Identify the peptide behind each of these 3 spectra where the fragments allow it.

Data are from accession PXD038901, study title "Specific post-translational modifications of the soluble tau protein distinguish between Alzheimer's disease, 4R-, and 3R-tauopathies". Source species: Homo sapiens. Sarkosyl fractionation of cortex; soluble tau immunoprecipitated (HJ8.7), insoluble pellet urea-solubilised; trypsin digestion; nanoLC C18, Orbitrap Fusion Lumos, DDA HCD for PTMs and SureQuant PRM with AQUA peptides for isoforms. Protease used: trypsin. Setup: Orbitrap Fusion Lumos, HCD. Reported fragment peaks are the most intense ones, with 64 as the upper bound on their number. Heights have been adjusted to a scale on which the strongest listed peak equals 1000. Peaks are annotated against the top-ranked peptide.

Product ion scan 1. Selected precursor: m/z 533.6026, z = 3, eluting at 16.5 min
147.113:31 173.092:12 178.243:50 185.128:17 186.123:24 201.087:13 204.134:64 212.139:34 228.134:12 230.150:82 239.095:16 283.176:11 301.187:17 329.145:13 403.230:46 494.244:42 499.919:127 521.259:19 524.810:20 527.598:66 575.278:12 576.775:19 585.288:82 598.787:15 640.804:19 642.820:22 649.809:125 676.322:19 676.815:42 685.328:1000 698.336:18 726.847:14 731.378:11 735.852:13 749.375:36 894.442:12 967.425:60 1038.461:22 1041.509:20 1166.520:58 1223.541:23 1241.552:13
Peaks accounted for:
- 147.113: y1
- 204.134: y2
- 403.230: y4
- 575.278: y6
- 731.378: y7
- 894.442: y8
- 1041.509: y9
- 521.259: y9^2
- 585.288: y10^2
- 649.809: y11^2
- 685.328: y12^2
- 749.375: y13^2
- 499.919: y13^3
- 230.150: b2
- 301.187: b3
- 598.787: b10^2
- 698.336: b12^2
- 726.847: b13^2
- 186.123: y2-H2O
- 576.775: y10-NH3^2
- 640.804: y11-H2O^2
- 676.322: y12-H2O^2
- 676.815: y12-NH3^2
- 212.139: b2-H2O
- 283.176: b3-H2O
- 527.598: precursor-H2O^3
- 173.092: internal AE-CO
- 201.087: internal AE
- 329.145: internal AEQ
Candidates, best first: {"TKAEQFYRGDAQGK": 0.99}
Molecular formula: C69H107N21O23 | Protein's organism: Homo sapiens

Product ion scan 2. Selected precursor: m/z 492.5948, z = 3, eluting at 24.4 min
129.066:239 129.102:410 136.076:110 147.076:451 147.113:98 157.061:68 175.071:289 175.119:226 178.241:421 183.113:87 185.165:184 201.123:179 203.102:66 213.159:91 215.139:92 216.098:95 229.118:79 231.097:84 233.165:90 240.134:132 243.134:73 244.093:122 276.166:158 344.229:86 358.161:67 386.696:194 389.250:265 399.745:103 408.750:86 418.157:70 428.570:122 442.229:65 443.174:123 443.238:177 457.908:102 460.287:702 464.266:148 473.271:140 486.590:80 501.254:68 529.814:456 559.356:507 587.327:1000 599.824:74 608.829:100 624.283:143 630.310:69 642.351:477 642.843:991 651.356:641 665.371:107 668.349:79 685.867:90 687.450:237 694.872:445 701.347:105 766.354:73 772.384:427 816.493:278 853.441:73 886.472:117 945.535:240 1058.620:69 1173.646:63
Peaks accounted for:
- 175.119: y1
- 276.166: y2
- 389.250: y3
- 460.287: y4
- 559.356: y5
- 687.450: y6
- 344.229: y6^2
- 816.493: y7
- 408.750: y7^2
- 945.535: y8
- 473.271: y8^2
- 1058.620: y9
- 529.814: y9^2
- 1173.646: y10
- 587.327: y10^2
- 651.356: y11^2
- 694.872: y12^2
- 175.071: b2
- 418.157: b4
- 399.745: y7-H2O^2
- 464.266: y8-H2O^2
- 642.351: y11-H2O^2
- 642.843: y11-NH3^2
- 685.867: y12-H2O^2
- 157.061: b2-H2O
- 147.076: a2
- 486.590: precursor-H2O^3
- 201.123: internal DL-CO
- 215.139: internal IT
- 216.098: internal SQ
- 229.118: internal DL
- 243.134: internal LE
- 244.093: internal QD
- 358.161: internal DLE
Candidates, best first: {"SSQDLEEKVAITR": 0.99}
Molecular formula: C61H106N18O24 | Protein's organism: Homo sapiens

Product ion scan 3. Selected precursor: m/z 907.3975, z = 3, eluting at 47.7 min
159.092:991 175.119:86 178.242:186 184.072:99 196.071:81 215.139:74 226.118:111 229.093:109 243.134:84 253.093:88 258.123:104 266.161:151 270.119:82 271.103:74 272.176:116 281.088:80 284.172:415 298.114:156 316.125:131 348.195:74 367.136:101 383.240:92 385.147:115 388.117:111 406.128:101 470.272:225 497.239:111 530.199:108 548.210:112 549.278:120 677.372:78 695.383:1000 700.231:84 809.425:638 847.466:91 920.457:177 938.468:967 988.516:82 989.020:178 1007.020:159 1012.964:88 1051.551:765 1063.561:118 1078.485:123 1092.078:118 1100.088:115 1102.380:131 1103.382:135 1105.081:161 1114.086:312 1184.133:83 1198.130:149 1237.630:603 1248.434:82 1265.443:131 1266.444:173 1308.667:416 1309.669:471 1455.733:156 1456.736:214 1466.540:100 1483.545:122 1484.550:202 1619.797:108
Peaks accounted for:
- 284.172: y2
- 383.240: y3
- 470.272: y4
- 695.383: y6
- 348.195: y6^2
- 809.425: y7
- 938.468: y8
- 1051.551: y9
- 1237.630: y10
- 1308.667: y11
- 1455.733: y12
- 229.093: b4
- 316.125: b5
- 1102.380: b11
- 1265.443: b12
- 1483.545: b14
- 266.161: y2-H2O
- 677.372: y6-H2O
- 920.457: y8-H2O
- 298.114: b5-H2O
- 385.147: b6-H2O
- 548.210: b7-H2O
- 215.139: internal LE-CO
- 226.118: internal PQ
- 243.134: internal LE
- 258.123: internal AW
- 388.117: internal M(ox)EE-H2O
- 406.128: internal M(ox)EE
- 549.278: internal PQSVH
- 159.092: Imm-W
- 1103.382: b11 13C
- 1266.444: b12 13C
- 1309.669: y11 13C
- 1456.736: y12 13C
- 1484.550: b14 13C
Candidates, best first: {"GGGGSSYM(ox)EEMYFAWLENPQSVHK": 0.50, "GGGGSSYMEEM(ox)YFAWLENPQSVHK": 0.45}
Same sequence; the site is what is uncertain.
Protein's organism: Homo sapiens